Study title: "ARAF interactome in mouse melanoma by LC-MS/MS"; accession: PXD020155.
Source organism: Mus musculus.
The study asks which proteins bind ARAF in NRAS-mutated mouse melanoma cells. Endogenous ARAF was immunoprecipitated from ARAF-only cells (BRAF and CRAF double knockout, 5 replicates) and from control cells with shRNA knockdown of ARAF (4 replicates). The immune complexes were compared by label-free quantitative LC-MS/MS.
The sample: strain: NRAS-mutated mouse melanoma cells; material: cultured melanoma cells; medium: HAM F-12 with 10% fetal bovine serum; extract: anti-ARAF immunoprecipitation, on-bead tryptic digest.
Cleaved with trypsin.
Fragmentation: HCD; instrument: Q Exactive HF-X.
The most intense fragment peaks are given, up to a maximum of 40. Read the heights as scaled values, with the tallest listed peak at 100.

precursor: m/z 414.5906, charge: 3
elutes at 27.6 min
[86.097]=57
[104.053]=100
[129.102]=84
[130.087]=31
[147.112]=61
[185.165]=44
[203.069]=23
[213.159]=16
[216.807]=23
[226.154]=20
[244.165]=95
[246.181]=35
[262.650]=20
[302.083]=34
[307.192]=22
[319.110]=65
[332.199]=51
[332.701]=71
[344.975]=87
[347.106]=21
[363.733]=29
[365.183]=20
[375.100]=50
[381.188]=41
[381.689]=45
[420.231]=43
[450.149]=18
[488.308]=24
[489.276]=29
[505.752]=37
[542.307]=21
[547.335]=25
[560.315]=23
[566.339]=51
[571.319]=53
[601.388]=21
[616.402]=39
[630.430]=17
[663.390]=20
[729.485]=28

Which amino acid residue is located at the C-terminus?
It is lysine (K).

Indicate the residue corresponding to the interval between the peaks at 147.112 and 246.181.
For a gap of 99.069, the match is valine (V), with residue mass 99.068.

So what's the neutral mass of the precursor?
1240.750 Da; that is (m/z − 1.00728) times 3.

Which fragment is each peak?
y1 +K = 147.112, y2 +V = 246.181, y4 +LE = 488.308, y5 +L = 601.388, b5 = 542.307, y1-H2O = 129.102, y1-NH3 = 130.087, b5-H2O++ = 262.650, Imm-L/I = 86.097

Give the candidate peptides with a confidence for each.
RAGKEVLLEVK
ID confidence: 0.99

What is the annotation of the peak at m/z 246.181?
Peak m/z 246.181 -> y2: the last 2 residues (VK), charge 1+.